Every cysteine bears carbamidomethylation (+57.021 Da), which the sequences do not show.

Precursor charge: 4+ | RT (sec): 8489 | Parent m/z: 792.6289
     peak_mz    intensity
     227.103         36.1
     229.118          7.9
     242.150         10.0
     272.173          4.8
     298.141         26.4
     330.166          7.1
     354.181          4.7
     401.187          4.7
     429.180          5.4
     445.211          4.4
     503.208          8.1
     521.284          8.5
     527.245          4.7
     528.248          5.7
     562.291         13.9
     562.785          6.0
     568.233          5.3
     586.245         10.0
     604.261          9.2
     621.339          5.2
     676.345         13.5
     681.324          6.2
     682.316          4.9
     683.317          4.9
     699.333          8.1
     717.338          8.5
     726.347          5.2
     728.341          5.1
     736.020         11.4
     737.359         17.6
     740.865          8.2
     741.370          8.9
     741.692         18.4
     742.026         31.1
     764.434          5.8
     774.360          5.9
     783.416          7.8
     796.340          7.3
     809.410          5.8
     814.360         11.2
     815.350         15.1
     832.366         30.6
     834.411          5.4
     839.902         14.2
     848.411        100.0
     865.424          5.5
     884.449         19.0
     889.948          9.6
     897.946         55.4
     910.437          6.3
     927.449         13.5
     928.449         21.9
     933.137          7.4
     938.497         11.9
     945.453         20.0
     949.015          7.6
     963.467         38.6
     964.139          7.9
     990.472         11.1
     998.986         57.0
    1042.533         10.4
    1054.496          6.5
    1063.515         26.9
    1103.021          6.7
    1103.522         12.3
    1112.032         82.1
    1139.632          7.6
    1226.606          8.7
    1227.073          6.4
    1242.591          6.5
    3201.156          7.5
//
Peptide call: ATDNTTIDIPEAMVNTELDRMVSEFAQR
Estimated confidence: 0.99
Also possible: n/a
Elemental formula: C132H215N37O49S2
Precursor mass error: -1.4 ppm
Intensity explained: 74%
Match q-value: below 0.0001
Organism: Staphylococcus aureus
Observed mass: 3166.486 Da
Residues whose order the peaks leave open: A1-T5, N15-T16, L18-D19, R20-V22, S23-E24, F25-R28
Ions assigned: 227.103 internal PE, 229.118 internal ID, 298.141 internal PEA, 330.166 internal TID, 429.180 internal PEAM, 503.208 b5+, 521.284 y4+, 528.248 internal PEAMV, 562.291 y9++, 586.245 b6-H2O+, 604.261 b6+, 676.345 y11++, 699.333 b7-H2O+, 717.338 b7+, 737.359 y6+, 740.865 y12++, 741.370 y12++ iso1, 741.692 y19+++, 742.026 y19+++ iso1, 814.360 b8-H2O+, 815.350 b8-NH3+, 832.366 b8+, 839.902 y14-NH3++, 848.411 y14++, 897.946 y15++, 927.449 b9-H2O+, 945.453 b9+, 963.467 y16++, 990.472 y17-NH3++, 998.986 y17++, 1054.496 y18-H2O++, 1063.515 y18++, 1103.021 y19-H2O++, 1103.522 y19-NH3++, 1112.032 y19++, 1242.591 b12+

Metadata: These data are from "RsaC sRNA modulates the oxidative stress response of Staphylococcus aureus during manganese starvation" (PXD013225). The sample was prepared from Staphylococcus aureus. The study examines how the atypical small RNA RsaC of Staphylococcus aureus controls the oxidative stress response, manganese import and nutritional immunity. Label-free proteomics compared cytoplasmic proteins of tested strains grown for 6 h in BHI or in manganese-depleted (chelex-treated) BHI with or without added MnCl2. Conditions of this sample: material: cytoplasmic proteins; method: label-free nanoLC-MS/MS. The digest was prepared with trypsin.